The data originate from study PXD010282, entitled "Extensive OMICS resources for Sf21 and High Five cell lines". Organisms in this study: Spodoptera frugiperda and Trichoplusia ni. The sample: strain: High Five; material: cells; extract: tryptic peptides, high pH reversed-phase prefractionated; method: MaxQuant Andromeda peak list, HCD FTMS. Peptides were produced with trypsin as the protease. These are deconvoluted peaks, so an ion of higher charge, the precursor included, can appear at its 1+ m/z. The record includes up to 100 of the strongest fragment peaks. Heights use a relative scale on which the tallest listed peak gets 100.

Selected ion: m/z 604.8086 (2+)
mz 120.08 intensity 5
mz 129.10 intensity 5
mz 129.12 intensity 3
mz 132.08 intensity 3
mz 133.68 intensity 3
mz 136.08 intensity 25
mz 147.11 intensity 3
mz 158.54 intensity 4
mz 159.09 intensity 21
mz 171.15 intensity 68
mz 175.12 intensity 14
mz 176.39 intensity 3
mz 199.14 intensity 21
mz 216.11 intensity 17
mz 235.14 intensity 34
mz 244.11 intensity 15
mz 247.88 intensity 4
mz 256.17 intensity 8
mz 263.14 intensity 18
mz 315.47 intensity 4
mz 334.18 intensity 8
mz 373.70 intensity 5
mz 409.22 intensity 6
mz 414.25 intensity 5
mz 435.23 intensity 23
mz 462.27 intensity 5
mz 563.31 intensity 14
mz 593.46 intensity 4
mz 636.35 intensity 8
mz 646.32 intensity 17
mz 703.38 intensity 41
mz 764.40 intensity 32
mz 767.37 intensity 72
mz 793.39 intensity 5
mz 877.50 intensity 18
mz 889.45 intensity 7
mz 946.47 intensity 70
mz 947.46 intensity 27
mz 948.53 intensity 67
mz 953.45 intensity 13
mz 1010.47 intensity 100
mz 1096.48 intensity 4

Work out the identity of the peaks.
m/z 175.12: y1 +R
m/z 462.27: y4 +SLS
m/z 563.31: y5 +T
m/z 767.37: y7 +GM(ox)
m/z 953.45: y8 +W
m/z 1010.47: y9 +G
m/z 199.14: b2 +VV
m/z 256.17: b3 +G
m/z 947.46: b9
m/z 703.38: y7-64
m/z 946.47: y9-64
m/z 171.15: a2
m/z 216.11: int. GW-28
m/z 244.11: int. GW
m/z 159.09: imm W

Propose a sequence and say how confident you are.
VVGWGM(ox)TSLSR 99%

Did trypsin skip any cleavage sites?
None present.

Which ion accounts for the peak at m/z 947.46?
m/z 947.46 is assigned as b9, that is, the first 9 residues (VVGWGMTSL), charge 1+.